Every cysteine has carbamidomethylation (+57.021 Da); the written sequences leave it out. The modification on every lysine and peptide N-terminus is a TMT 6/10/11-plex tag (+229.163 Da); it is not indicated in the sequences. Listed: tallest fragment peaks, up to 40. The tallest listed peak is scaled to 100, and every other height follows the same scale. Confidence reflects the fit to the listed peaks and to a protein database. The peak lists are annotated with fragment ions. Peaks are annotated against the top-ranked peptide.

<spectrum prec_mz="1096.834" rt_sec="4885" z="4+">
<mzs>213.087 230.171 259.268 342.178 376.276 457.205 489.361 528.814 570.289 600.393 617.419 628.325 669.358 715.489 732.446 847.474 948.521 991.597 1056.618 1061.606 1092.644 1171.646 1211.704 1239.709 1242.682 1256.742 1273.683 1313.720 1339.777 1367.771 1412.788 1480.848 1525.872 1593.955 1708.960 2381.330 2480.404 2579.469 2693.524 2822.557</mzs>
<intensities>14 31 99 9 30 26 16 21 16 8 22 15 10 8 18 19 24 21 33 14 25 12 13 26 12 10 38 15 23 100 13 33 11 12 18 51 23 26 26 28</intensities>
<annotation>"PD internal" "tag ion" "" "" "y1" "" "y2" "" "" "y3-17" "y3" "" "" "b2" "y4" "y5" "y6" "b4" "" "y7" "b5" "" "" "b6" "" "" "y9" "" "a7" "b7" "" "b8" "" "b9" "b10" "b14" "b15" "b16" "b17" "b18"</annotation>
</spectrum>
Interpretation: KQFETFQILN[Deamidated]EKGEVVNEAAM[Oxidation]PDLTDDQLK - 90%
Monoisotopic mass: 4383.3331 Da
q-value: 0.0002
Observed mass: 4383.307 Da
Stretches of unproven order: K1-Q2, F3-E4, E11-E14, A19-M21, P22-D23

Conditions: Species sampled: Bacillus subtilis PY79. Sample details: strain: PY79; material: mature spores; extract: high pH reversed-phase peptide fraction; fraction: 4. Enzyme: trypsin. For these measurements the instrument was Orbitrap Fusion.